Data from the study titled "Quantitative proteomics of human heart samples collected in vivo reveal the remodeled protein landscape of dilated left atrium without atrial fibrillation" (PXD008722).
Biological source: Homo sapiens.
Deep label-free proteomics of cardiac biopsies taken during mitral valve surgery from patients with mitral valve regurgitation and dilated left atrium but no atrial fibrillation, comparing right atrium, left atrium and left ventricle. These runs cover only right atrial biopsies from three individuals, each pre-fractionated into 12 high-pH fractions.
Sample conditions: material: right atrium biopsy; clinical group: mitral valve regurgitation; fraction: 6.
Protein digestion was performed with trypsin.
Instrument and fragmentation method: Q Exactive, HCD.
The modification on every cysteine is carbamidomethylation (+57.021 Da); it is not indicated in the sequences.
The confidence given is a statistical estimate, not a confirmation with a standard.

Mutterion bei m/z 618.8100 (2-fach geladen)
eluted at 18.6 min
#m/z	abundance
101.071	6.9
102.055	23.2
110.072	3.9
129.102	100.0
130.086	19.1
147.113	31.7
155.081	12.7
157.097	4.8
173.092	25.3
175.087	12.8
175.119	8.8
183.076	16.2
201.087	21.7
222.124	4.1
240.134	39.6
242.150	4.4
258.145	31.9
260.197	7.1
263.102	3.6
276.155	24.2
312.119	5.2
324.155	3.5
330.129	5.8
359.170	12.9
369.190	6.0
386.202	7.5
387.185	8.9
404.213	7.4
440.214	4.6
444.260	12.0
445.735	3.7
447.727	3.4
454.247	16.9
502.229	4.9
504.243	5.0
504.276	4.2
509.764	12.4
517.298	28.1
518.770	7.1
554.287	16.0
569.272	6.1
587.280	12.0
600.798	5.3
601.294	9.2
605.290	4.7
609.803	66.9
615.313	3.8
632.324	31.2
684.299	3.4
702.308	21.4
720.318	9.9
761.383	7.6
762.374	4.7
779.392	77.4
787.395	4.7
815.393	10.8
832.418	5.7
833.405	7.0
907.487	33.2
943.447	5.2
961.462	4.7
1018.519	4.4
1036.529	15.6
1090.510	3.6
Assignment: EAEKFDLQEK
Estimated probability: 99%
Next best: none close
Calculated monoisotopic mass: 1235.6034 Da
Error: +1.7 ppm
Intensity explained: 80%
Precursor neutral mass: 1235.605 Da
Residues the ladder does not order: none
Marked peaks: 101.071 imm. Q | 102.055 a1 | 129.102 y1-H2O | 130.086 y1-NH3 | 147.113 y1 | 173.092 a2 | 183.076 b2-H2O | 201.087 b2 | 242.150 internal LQ | 258.145 y2-H2O | 263.102 internal FD | 276.155 y2 | 312.119 b3-H2O | 330.129 b3 | 386.202 y3-H2O | 387.185 y3-NH3 | 404.213 y3 | 440.214 b4-H2O | 445.735 y7-NH3^2+ | 454.247 y7^2+ | 504.243 internal FDLQ | 509.764 y8-H2O^2+ | 517.298 y4 | 518.770 y8^2+ | 554.287 y9^2+ | 587.280 b5-H2O | 605.290 b5 | 609.803 precursor-H2O^2+ | 632.324 y5 | 702.308 b6-H2O | 720.318 b6 | 761.383 y6-H2O | 779.392 y6 | 815.393 b7-H2O | 833.405 b7 | 907.487 y7 | 943.447 b8-H2O | 961.462 b8 | 1018.519 y8-H2O | 1036.529 y8 | 1090.510 b9